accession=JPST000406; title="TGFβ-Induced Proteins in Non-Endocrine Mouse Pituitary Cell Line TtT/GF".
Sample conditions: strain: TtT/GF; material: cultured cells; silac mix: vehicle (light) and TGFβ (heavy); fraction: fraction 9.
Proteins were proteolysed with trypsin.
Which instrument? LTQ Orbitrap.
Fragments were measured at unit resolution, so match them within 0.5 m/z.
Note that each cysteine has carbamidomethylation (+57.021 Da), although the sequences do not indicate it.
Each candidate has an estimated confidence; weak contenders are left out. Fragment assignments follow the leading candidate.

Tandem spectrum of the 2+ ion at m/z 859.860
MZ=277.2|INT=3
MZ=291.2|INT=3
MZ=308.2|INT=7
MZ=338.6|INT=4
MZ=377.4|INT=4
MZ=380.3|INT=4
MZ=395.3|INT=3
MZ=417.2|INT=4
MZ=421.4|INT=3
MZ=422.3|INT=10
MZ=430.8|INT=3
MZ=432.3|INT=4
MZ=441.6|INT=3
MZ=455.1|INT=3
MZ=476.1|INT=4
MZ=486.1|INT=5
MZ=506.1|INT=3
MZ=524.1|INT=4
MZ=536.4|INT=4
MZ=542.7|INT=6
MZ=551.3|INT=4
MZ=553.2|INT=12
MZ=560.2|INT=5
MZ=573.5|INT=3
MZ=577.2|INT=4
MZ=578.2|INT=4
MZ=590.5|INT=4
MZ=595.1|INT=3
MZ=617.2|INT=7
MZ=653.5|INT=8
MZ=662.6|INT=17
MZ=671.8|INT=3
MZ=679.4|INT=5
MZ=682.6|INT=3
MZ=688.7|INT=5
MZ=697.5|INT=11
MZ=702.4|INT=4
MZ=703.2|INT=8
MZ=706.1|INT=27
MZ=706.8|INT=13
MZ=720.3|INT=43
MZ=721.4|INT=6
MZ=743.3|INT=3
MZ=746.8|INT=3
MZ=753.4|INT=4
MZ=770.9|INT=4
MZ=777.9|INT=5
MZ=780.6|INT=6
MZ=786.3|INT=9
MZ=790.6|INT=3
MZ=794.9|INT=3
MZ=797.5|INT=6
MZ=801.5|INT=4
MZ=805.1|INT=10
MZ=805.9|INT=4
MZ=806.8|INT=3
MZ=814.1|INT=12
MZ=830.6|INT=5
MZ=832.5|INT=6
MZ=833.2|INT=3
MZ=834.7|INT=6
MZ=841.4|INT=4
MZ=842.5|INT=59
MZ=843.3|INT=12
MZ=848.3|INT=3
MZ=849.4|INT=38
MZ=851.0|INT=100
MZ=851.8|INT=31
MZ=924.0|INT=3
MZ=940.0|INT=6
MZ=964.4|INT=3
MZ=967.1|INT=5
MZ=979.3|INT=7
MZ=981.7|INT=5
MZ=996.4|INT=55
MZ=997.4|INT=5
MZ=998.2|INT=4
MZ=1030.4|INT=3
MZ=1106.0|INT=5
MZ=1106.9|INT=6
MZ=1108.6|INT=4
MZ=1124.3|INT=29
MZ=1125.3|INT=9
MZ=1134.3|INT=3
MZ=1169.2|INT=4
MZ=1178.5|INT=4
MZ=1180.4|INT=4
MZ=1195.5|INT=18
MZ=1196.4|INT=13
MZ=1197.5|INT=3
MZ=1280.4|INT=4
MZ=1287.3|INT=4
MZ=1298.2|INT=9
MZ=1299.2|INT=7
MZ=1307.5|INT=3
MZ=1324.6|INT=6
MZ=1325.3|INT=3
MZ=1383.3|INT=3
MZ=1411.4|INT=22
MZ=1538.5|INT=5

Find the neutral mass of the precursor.
It is 1717.705 Da, since (m/z − 1.00728) × 2 gives that value.

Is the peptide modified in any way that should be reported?
Modified: yes (a heavy SILAC label on R13).

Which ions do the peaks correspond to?
b2+ = 308.2, y3+ = 432.3, b4-H2O+ = 506.1, b4+ = 524.1, y4+ = 560.2, b5-H2O+ = 577.2, b5+ = 595.1, y10++ = 662.6, y11-H2O++ = 697.5, b6-NH3+ or y11++ = 706.1, y5+ = 720.3, y5+ M+1 = 721.4, y12++ = 786.3, y6+ = 849.4, precursor-H2O++ = 851.0, y7+ = 996.4, y7+ M+1 = 997.4, y8+ = 1124.3, y8+ M+1 = 1125.3, y9-NH3+ = 1178.5, y9+ = 1195.5, y9+ M+1 = 1196.4, b10+ = 1287.3, y10-NH3+ = 1307.5, y10+ = 1324.6, y11+ = 1411.4, b12+ = 1538.5

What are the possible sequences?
{"FCSEAQFECQNHR(+6)": "99%"}

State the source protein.
Prolow-density lipoprotein receptor-related protein 1 (Lrp1, Q91ZX7), residues 2734 to 2746.